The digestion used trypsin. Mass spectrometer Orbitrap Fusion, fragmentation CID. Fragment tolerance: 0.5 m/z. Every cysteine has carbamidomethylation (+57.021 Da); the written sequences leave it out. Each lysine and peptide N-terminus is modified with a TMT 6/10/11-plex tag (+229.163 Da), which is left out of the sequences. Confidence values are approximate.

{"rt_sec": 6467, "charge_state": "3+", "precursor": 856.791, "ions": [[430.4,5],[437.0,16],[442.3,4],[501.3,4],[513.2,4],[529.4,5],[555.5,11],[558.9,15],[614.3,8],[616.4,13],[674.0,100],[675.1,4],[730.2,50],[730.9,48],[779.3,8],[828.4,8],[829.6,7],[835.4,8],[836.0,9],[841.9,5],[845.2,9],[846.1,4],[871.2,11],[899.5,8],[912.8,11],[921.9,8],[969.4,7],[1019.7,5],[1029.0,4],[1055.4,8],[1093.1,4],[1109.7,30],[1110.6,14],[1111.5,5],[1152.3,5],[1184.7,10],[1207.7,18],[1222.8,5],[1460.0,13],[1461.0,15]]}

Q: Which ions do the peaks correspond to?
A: 442.3: y4, 513.2: y5 +A, 614.3: y6 +T, 828.4: y8 +TL, 899.5: y9 +A, 1109.7: y11 +PL, 555.5: y11++, 1222.8: y12 +I, 437.0: b4++, 501.3: b5++ +E, 558.9: b6++ +D, 616.4: b7++ +D, 674.0: b8++ +D, 1460.0: b9 +I, 730.2: b9++, 779.3: b10++ +P, 835.4: b11++ +L, 871.2: b12++ +A, 921.9: b13++ +T, 1029.0: b15++ +LT, 912.8: b13-H2O++, 1019.7: b15-H2O++, 1055.4: b16-H2O++, 1110.6: y11 M+1

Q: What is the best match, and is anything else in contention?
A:
  KVADEDDDIPLATLTATGQH (confidence 0.99)

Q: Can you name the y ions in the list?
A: y4, y5, y6, y8, y9, y11 and y12.

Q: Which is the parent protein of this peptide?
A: Topoisomerase I C-terminal domain-containing protein (PAPYR_2205, A0ABQ8UPT7), residues 56 to 75.

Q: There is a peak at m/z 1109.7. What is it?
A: Ion: y11. m/z: 1109.7. Corresponds to the last 11 residues (PLATLTATGQH), charge 1+.

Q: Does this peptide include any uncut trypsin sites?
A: n = 1; after K1.